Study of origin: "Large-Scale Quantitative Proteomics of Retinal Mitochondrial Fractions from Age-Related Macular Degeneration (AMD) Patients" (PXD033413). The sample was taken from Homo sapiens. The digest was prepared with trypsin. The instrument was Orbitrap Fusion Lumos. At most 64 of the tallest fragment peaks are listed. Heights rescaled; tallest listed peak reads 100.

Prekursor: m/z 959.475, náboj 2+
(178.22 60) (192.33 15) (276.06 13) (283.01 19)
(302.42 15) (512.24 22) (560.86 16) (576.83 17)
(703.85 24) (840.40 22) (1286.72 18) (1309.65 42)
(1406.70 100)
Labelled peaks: y10 at 1309.65, y11 +P at 1406.70, y11++ at 703.85, b5 at 512.24
Interpretation: VPNSNPPEYEFLWGLR 0.60; else other 0.40